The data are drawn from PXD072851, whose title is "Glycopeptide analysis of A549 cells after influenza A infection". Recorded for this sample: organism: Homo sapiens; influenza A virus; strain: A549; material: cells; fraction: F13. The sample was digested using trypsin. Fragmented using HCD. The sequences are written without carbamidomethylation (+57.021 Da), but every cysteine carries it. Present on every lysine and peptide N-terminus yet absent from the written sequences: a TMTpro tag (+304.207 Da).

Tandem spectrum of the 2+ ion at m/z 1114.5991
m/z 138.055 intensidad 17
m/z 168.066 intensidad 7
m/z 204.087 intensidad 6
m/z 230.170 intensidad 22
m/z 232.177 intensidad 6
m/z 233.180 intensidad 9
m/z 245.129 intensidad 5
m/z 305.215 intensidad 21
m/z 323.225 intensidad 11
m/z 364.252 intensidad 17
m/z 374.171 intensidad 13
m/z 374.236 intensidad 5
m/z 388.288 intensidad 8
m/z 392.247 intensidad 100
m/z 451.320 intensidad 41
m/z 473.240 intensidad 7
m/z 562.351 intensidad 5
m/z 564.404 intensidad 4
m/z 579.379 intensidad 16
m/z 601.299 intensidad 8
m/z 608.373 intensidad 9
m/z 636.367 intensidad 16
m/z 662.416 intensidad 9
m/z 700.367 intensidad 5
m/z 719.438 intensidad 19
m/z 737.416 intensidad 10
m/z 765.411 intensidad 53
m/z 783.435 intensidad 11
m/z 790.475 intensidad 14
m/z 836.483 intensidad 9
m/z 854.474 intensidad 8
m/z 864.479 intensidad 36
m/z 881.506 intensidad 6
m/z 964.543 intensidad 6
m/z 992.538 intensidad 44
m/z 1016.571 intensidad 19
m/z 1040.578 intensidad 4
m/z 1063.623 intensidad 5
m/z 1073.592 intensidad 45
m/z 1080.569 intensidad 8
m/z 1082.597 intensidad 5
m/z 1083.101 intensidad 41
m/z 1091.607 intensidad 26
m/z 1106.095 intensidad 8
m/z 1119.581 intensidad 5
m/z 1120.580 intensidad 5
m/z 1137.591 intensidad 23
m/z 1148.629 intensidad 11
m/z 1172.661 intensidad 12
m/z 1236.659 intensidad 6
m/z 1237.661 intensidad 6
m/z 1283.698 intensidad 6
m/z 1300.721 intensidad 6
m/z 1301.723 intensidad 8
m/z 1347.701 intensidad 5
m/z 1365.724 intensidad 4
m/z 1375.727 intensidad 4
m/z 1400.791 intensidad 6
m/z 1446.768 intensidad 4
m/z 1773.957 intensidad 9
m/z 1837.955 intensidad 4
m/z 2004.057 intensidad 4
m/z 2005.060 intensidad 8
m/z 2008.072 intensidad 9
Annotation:
y1: 451.320
y2: 579.379
y4: 783.435
y5: 854.474
y7: 1080.569
y8: 1137.591
y9: 1236.659
b1: 392.247
b3: 636.367
b4: 765.411
b5: 864.479
b6: 992.538
b7: 1091.607
b8: 1148.629
y2-NH3: 562.351
y3-CH4SO: 662.416
y4-CH4SO: 719.438
y5-CH4SO: 790.475
y7-CH4SO: 1016.571
y8-H2O: 1119.581
y9-CH4SO: 1172.661
y10-CH4SO: 1300.721
y10-NH3: 1347.701
y11-NH3: 1446.768
b7-H2O: 1073.592
a1: 364.252
a3: 608.373
a4: 737.416
a5: 836.483
a6: 964.543
precursor-CH4SO++: 1082.597
precursor-NH3++: 1106.095
internal-PF: 245.129
internal-PFE: 374.171
internal-PFEV: 473.240
internal-PFEVQ: 601.299
internal-PFEVQV: 700.367
whole tag: 305.215
y8-H2O isotope: 1120.580
y9 isotope: 1237.661
y10-CH4SO isotope: 1301.723
Peptide call: SPFEVQVGPEAGM(+15.99)QK
P(correct): 99%
Alternative assignments: -
Modifications: oxidation on M13; Formula: C86[13C]14H160N20[15N]4O30S; Precursor mass error: +1.5 ppm; Bond coverage: 11 of 14; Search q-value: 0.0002; Organism: Homo sapiens